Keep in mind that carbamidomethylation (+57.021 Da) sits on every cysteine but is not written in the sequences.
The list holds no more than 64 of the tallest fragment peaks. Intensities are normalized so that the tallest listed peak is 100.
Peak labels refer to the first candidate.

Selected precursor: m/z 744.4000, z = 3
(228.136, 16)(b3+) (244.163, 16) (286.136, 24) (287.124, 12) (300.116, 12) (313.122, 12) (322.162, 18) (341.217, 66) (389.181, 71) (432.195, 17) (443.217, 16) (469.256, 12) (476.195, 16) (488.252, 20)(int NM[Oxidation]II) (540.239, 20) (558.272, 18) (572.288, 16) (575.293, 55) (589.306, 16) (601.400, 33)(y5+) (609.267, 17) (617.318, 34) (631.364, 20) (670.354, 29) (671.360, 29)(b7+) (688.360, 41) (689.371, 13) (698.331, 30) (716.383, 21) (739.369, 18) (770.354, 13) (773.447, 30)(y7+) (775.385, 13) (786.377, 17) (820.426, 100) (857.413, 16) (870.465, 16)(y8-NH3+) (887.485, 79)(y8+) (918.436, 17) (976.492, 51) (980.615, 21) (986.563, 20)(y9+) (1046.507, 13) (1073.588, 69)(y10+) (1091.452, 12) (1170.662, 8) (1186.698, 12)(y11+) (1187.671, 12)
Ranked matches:
#1 VAGM[Oxidation]AKPNM[Oxidation]IISVNGDLVTIR - fairly confident
Bond coverage: 8 of 20; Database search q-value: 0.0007; From protein: Fatty acid-binding protein, adipocyte (Fabp4, P04117); Protein positions: 33-53; Taxon: Mus musculus

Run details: The sample comes from Mus musculus. The study asks whether trimethylamine N-oxide (TMAO), elevated when brown adipose tissue fails in heart failure, impairs cardiac mitochondria. Cardiac mitochondrial fractions from wild-type mice infused with TMAO or PBS were separated by SDS-PAGE; each lane was cut into 7 gel sections and each section digested and injected in duplicate. Experimental condition: run type: fraction series; material: cardiac mitochondria; extract: SDS-PAGE in-gel tryptic digest. Digest: trypsin. Instrument = TripleTOF 5600.